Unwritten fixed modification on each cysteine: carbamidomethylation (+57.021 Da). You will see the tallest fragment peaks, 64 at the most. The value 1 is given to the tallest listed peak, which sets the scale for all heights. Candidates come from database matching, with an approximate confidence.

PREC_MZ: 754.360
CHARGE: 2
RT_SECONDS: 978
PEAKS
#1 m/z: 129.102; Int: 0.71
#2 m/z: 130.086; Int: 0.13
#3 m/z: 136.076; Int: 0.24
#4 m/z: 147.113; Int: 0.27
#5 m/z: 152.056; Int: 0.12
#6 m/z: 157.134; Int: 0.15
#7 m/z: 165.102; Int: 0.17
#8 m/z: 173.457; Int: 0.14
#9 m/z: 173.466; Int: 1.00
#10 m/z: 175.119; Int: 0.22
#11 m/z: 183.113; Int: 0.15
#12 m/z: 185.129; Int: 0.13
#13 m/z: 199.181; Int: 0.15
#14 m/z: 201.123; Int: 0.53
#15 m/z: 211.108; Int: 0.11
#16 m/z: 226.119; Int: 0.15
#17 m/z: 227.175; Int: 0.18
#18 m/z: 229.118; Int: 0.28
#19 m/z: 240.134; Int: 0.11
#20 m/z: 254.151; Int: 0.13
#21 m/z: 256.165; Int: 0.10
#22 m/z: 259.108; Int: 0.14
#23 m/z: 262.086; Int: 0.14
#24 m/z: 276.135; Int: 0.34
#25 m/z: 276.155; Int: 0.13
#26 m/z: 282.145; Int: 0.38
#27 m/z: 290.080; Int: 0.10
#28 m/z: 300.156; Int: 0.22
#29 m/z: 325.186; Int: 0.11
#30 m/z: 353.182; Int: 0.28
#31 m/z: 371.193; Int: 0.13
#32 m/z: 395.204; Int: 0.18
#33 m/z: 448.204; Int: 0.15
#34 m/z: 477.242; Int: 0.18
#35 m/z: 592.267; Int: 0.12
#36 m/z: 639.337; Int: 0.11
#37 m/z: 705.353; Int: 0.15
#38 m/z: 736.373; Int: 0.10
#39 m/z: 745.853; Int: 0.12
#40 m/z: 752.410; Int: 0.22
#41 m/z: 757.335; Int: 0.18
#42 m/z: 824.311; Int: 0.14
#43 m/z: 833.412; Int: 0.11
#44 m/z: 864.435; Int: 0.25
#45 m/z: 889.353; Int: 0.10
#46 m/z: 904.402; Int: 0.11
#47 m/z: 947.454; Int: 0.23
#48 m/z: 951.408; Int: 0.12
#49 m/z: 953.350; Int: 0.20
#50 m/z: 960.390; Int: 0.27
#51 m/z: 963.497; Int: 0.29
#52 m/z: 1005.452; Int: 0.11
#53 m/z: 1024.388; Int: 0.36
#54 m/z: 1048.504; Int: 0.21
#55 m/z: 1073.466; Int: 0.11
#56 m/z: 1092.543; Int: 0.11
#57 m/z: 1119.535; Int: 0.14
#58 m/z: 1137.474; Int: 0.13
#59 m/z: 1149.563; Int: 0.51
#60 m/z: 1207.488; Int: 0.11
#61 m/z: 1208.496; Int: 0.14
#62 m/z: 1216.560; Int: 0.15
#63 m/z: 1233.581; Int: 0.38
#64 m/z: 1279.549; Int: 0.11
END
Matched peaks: y1 = 175.119, y3 = 395.204, y6 = 736.373, y7 = 864.435, y8 = 963.497, y9 = 1092.543, y10 = 1149.563, y11(2+) = 639.337, parent-17(2+) = 745.853, imm. Y = 136.076
Putative IDs:
#1 DDKGEVQNNIGYR (prob. 0.99)
Mods: none; Molecular formula: C62H98N20O24; Monoisotopic mass: 1506.7063 Da; Intensity explained: 16%; Bond coverage: 8 of 12; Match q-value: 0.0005; Measured neutral mass: 1506.705 Da; Cleavage: one end was not made by the enzyme; Order not shown by the fragments: N8-I10, G11-Y12

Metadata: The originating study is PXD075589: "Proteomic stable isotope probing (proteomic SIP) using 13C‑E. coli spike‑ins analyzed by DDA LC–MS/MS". Sample details: organism: mouse gut microbiome with Escherichia coli spike-in; material: feces peptides spiked with E. coli peptides; treatment: 13C-labeled E. coli peptide spike-in; dose: 2 atom% 13C. Protease for the digest: trypsin. Setup: Orbitrap Fusion, HCD.